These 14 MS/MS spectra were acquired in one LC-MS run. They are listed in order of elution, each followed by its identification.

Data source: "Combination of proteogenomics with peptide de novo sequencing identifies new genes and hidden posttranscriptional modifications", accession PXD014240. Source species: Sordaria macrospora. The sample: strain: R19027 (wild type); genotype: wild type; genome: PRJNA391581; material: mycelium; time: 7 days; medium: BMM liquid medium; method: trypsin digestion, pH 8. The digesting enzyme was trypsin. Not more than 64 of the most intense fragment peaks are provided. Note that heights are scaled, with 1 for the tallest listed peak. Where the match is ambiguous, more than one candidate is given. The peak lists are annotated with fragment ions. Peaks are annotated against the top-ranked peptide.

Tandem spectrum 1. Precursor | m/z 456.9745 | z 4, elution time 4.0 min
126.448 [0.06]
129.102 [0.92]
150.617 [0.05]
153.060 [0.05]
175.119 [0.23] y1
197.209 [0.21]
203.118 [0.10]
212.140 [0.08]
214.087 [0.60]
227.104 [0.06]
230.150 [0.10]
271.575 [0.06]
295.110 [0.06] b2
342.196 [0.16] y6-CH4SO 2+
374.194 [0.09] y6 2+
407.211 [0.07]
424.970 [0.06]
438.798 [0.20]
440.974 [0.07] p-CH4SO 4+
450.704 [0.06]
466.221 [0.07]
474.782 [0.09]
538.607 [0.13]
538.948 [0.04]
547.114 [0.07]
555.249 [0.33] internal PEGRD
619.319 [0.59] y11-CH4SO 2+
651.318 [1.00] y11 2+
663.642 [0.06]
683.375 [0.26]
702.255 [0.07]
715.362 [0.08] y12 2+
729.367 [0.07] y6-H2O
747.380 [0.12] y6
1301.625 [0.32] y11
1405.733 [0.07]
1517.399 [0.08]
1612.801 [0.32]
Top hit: FM(+15.99)TKPEGRDPEAM(+15.99)KR - fairly high, 90%
Chemical formula: C76H125N23O25S2; Share of listed intensity explained: 44%; Bonds covered: 5 of 14; Protein's organism: Sordaria macrospora; Precursor neutral mass: 1823.869 Da

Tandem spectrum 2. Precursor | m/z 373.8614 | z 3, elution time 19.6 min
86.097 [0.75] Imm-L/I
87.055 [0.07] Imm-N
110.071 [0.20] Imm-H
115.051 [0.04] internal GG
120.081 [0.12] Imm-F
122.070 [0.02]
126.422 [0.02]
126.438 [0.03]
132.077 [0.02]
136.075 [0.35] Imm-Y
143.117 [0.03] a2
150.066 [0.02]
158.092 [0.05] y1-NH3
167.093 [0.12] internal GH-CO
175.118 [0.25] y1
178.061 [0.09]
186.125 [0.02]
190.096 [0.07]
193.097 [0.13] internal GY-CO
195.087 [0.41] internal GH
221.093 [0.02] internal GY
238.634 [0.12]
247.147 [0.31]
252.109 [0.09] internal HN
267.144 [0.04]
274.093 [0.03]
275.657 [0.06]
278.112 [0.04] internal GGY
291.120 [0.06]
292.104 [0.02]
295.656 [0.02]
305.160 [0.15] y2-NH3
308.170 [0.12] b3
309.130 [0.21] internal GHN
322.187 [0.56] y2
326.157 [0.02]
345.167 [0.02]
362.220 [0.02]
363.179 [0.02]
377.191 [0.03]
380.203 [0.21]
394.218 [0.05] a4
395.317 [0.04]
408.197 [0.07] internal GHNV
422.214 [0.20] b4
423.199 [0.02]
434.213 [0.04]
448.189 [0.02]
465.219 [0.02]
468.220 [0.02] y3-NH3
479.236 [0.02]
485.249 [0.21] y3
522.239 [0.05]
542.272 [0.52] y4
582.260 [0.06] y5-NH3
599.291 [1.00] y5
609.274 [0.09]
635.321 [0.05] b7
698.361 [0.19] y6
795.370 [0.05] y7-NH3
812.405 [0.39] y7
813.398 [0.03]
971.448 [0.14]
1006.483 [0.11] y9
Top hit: LGHNVGGYFR - high, 99%
Chemical formula: C51H74N16O13; Share of listed intensity explained: 79%; Bonds covered: 8 of 9; Protein's organism: Sordaria macrospora; Precursor neutral mass: 1118.562 Da

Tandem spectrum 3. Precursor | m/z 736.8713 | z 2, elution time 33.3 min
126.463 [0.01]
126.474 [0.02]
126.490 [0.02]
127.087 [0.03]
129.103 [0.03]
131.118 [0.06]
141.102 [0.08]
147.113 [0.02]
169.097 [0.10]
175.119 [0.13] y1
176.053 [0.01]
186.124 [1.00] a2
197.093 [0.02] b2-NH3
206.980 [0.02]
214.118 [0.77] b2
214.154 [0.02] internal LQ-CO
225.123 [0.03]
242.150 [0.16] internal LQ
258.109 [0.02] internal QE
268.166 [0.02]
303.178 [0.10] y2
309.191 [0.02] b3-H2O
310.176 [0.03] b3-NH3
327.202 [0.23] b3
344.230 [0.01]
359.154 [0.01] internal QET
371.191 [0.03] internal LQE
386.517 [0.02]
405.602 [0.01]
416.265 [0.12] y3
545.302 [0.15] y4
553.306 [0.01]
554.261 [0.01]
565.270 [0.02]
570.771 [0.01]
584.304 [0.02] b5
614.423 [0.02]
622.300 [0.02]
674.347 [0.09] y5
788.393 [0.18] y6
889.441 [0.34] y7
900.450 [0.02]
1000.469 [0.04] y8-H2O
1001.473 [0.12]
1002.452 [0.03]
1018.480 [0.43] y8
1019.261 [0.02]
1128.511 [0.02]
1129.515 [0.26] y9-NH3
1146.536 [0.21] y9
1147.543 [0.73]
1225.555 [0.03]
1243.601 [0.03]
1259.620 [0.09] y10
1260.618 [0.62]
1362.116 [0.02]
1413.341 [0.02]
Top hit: NVLQETNEELQR - high, 99%
Chemical formula: C60H101N19O24; Share of listed intensity explained: 67%; Bonds covered: 10 of 11; Protein's organism: Sordaria macrospora; Precursor neutral mass: 1471.728 Da

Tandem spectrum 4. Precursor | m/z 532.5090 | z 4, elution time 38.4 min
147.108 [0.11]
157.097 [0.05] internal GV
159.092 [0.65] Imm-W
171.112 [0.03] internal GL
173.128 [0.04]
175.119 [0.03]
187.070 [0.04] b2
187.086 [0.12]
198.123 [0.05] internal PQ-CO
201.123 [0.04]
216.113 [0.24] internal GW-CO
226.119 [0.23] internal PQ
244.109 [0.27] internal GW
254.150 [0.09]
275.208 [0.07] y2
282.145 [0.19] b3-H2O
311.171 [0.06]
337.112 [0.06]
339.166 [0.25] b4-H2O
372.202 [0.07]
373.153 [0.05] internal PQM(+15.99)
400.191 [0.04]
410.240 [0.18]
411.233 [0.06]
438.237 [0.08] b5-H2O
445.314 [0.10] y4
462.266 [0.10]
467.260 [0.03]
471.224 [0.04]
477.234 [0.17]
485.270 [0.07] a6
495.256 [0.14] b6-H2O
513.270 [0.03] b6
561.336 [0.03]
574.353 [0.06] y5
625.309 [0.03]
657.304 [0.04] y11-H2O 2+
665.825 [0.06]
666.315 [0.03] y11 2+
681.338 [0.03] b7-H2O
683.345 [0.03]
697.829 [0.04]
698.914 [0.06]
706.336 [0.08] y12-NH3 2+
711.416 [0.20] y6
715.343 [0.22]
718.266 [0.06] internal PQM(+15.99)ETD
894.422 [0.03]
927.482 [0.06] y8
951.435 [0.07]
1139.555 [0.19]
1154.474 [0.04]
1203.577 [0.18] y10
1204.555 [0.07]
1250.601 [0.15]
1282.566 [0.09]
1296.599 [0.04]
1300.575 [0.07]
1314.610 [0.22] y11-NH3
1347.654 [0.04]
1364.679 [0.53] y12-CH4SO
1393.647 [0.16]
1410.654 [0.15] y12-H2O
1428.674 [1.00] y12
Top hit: EGLGVGWPQM(+15.99)ETDHEGLKK - high, 99%
Chemical formula: C92H143N25O31S; Share of listed intensity explained: 66%; Bonds covered: 10 of 18; Protein's organism: Sordaria macrospora; Precursor neutral mass: 2126.007 Da

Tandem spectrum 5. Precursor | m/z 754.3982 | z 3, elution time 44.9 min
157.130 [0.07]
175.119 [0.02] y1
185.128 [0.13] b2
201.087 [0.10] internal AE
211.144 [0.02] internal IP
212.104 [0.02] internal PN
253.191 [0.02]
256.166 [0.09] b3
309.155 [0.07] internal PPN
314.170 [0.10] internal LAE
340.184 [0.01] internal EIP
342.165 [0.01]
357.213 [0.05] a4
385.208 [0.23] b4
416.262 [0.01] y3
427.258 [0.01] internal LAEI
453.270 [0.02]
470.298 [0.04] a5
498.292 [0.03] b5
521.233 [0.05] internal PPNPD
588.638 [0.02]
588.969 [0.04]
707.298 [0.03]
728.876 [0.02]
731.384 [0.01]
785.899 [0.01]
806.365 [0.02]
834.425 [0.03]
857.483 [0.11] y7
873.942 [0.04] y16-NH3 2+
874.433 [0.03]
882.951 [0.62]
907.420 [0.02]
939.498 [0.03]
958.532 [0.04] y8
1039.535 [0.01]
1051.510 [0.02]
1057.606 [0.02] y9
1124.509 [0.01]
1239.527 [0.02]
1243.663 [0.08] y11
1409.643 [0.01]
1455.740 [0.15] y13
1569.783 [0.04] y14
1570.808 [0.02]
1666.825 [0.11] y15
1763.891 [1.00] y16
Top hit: ALAEIPPNPDGEVTPSKEQLR - high, 99%
Chemical formula: C98H161N27O34; Share of listed intensity explained: 70%; Bonds covered: 13 of 20; Protein's organism: Sordaria macrospora; Precursor neutral mass: 2260.173 Da

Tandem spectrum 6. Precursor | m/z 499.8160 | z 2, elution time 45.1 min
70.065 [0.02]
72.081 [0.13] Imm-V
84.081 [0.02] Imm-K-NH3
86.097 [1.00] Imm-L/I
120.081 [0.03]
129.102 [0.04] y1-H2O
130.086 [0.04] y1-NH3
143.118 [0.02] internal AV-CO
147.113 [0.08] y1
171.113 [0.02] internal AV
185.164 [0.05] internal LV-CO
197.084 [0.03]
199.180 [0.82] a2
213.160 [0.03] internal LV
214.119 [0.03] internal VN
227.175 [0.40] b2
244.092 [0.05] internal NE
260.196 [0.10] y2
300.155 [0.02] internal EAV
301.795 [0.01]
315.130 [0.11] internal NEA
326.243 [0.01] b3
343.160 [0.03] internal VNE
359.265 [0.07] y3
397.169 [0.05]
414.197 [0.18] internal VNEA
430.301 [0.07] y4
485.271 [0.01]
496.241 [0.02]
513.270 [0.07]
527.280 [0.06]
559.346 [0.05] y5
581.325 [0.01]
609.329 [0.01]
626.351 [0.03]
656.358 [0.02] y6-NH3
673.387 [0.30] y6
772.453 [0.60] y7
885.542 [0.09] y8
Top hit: LLVNEAVLK - high, 99%
Chemical formula: C46H83N11O13; Share of listed intensity explained: 93%; Bonds covered: 8 of 8; Protein's organism: Sordaria macrospora; Precursor neutral mass: 997.617 Da

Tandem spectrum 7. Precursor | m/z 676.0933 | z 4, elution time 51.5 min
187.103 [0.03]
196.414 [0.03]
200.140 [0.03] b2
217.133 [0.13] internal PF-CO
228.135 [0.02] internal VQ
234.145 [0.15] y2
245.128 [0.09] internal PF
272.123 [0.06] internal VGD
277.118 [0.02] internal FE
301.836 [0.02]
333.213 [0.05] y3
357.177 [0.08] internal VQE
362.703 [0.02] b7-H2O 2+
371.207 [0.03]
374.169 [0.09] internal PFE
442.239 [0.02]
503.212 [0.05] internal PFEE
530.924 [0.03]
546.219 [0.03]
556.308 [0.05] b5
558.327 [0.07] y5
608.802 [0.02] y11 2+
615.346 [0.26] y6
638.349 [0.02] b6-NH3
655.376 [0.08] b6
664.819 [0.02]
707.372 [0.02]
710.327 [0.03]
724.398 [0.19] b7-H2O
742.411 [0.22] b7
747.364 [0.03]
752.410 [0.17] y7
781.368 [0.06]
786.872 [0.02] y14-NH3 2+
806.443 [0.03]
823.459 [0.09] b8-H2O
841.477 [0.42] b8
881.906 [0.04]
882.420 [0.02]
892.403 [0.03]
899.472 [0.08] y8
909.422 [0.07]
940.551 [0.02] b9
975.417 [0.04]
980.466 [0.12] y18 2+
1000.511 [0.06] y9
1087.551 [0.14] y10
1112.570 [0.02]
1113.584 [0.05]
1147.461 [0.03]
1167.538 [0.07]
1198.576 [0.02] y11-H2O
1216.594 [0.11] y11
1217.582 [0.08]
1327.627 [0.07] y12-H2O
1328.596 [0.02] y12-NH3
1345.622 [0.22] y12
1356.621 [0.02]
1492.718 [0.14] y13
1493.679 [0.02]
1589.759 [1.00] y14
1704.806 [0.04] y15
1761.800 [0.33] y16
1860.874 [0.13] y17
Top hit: AKVQEVSVVGDPFEESTFHGPQVSK - high, 99%
Chemical formula: C120H185N31O40; Share of listed intensity explained: 85%; Bonds covered: 19 of 24; Protein's organism: Sordaria macrospora; Precursor neutral mass: 2700.344 Da

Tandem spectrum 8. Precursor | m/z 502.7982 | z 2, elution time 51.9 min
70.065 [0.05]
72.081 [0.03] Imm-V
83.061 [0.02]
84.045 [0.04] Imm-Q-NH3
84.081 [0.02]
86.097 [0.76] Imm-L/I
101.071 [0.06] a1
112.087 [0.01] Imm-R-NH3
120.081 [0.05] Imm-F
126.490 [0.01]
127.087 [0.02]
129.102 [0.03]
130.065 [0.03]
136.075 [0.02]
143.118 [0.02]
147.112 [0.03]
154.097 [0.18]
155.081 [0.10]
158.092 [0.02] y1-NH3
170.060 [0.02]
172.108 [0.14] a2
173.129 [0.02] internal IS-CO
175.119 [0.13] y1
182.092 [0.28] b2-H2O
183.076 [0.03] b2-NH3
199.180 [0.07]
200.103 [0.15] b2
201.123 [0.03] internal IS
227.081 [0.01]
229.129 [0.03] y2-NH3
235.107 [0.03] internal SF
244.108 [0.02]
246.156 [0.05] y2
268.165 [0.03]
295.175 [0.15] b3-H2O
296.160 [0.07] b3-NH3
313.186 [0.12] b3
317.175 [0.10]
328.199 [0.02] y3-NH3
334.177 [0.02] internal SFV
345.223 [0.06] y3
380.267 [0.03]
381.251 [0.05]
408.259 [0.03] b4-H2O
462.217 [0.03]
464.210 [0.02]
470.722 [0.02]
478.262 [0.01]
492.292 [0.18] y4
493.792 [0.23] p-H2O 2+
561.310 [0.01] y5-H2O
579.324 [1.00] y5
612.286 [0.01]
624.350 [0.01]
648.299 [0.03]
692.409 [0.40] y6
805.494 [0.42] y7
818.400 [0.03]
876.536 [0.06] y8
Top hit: QALISFVAR - high, 99%
Chemical formula: C46H77N13O12; Share of listed intensity explained: 82%; Bonds covered: 8 of 8; Protein's organism: Sordaria macrospora; Precursor neutral mass: 1003.582 Da

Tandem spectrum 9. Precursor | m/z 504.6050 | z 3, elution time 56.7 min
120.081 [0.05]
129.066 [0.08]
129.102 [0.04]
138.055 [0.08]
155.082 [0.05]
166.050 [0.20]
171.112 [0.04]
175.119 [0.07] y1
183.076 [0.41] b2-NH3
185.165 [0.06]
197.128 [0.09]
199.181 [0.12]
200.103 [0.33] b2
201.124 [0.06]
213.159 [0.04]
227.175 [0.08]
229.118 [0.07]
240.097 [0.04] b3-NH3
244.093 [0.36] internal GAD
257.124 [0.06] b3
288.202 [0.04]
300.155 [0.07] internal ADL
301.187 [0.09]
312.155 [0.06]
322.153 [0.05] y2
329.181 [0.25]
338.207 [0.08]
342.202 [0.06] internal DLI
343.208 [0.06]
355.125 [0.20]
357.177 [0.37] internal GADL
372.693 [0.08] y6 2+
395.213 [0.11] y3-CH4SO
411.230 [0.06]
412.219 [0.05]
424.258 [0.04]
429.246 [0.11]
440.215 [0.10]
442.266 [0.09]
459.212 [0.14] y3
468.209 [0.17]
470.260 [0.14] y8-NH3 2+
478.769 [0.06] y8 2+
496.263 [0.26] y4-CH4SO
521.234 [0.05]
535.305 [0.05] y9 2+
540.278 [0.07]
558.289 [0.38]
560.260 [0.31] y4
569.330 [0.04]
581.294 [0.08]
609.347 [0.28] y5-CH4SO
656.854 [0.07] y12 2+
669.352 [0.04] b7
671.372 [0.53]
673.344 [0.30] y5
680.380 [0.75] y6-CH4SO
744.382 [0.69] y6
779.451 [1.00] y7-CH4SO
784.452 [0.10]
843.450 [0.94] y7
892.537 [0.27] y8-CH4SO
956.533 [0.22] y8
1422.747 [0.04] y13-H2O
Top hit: AQGADLIVALTHM(+15.99)R - high, 99%
Chemical formula: C64H110N20O20S; Share of listed intensity explained: 67%; Bonds covered: 11 of 13; Protein's organism: Sordaria macrospora; Precursor neutral mass: 1510.793 Da

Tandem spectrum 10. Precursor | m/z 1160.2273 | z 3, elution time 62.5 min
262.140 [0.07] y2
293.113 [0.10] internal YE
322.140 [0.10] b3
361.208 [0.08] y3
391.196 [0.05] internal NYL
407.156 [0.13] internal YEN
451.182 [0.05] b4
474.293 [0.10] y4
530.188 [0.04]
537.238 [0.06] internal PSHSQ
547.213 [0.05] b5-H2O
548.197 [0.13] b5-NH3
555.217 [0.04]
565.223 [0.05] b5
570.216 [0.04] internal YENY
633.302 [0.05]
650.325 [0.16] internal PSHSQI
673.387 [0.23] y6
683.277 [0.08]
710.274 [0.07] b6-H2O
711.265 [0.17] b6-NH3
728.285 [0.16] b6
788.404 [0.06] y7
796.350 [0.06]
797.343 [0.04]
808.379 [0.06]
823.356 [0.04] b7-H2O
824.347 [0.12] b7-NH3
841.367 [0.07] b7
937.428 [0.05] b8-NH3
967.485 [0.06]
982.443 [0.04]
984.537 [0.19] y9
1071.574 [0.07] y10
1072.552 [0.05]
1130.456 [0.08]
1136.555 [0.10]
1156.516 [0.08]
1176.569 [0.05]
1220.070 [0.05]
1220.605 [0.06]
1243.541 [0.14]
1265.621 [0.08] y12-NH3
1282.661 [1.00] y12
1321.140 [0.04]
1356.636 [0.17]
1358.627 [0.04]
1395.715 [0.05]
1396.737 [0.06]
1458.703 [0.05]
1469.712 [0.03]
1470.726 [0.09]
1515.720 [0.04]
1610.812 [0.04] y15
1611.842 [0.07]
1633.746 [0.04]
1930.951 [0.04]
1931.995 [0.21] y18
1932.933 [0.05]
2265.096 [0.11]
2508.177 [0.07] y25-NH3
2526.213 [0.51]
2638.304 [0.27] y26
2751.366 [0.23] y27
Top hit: SAYENYLLSSSSSSAPSHSQIPNSPVDAQLVDK - fairly high, 90%
Chemical formula: C149H232N40O56; Share of listed intensity explained: 64%; Bonds covered: 15 of 32; Protein's organism: Sordaria macrospora; Precursor neutral mass: 3477.660 Da

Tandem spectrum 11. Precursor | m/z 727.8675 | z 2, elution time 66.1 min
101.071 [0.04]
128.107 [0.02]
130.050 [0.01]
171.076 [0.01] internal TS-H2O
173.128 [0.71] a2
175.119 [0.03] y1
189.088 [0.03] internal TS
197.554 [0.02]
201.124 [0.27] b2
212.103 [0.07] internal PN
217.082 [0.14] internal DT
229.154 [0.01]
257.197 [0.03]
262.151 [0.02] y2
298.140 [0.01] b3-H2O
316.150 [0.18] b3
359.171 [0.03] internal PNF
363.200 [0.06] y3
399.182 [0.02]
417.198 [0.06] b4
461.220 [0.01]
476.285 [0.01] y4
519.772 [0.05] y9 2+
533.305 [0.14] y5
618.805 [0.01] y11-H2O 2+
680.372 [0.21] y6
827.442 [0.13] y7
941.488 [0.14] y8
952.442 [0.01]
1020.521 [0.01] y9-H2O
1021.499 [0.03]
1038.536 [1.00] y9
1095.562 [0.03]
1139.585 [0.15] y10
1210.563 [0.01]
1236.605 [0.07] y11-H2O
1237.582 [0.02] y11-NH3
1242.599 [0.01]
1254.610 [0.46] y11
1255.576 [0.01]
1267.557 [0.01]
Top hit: TVDTPNFFGLTSR - high, 99%
Chemical formula: C65H99N17O21; Share of listed intensity explained: 93%; Bonds covered: 11 of 12; Protein's organism: Sordaria macrospora; Precursor neutral mass: 1453.720 Da

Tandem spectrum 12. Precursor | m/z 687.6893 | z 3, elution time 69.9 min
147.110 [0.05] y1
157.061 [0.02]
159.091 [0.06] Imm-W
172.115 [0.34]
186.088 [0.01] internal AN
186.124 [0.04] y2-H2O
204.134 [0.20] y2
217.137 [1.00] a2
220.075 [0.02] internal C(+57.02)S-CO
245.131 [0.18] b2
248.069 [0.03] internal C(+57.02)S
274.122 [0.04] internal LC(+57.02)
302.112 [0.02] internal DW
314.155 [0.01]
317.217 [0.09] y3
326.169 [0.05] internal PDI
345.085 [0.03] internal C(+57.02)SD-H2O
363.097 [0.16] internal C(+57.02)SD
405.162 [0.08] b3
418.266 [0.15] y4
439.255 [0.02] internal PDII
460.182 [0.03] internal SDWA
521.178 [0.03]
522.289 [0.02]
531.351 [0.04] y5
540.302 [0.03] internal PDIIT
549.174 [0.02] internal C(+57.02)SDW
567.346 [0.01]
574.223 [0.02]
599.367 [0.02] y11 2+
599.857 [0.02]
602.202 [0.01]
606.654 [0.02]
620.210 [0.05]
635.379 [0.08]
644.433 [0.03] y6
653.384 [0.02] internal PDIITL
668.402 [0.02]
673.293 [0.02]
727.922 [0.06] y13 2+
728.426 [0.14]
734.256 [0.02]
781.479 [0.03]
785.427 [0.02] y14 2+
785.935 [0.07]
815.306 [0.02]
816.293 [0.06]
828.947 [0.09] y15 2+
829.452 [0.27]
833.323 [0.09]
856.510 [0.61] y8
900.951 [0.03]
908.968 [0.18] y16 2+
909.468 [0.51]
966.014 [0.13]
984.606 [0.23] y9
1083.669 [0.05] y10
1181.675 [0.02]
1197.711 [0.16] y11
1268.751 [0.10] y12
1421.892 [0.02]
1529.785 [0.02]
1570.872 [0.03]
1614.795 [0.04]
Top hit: MLC(+57.02)SDWANVKPDIITLGK - high, 99%
Chemical formula: C91H149N23O27S2; Share of listed intensity explained: 64%; Bonds covered: 15 of 17; Protein's organism: Sordaria macrospora; Precursor neutral mass: 2060.046 Da

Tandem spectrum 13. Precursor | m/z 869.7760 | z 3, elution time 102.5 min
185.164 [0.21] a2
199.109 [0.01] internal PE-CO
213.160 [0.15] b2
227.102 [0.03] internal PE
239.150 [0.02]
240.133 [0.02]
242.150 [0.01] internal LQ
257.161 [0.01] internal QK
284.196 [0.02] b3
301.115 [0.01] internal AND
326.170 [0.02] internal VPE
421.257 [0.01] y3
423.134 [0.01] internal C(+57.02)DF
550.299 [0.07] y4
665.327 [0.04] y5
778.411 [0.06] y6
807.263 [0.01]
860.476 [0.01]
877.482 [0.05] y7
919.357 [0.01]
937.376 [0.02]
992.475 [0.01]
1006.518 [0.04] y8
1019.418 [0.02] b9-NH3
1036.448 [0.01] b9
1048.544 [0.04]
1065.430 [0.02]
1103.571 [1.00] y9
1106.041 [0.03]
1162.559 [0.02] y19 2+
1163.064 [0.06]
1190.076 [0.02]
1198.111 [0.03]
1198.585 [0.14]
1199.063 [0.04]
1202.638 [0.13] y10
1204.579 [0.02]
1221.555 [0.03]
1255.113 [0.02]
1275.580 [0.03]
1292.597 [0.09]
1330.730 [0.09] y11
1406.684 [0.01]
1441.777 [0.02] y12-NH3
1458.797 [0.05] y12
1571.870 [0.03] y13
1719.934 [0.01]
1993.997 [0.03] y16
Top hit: VLANDTC(+57.02)DFLQKVPEVIDEVFR - high, 99%
Chemical formula: C116H183N29O37S; Share of listed intensity explained: 76%; Bonds covered: 14 of 21; Protein's organism: Sordaria macrospora; Precursor neutral mass: 2606.306 Da

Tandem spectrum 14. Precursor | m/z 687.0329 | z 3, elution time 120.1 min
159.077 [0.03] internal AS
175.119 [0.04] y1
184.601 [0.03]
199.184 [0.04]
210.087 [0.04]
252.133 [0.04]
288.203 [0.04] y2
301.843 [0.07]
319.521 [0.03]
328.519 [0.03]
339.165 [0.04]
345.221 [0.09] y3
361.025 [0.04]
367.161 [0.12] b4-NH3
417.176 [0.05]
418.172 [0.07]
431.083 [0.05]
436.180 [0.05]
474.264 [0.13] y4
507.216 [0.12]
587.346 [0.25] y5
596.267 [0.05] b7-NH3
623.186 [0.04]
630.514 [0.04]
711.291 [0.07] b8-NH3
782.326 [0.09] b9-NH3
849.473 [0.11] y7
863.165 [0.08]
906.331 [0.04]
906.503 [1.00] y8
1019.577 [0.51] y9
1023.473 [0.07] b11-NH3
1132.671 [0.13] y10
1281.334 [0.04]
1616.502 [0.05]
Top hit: QPASSAADAQLLGYVLEGIR - fairly high, 90%
Chemical formula: C90H147N25O30; Share of listed intensity explained: 73%; Bonds covered: 9 of 19; Protein's organism: Sordaria macrospora; Precursor neutral mass: 2058.077 Da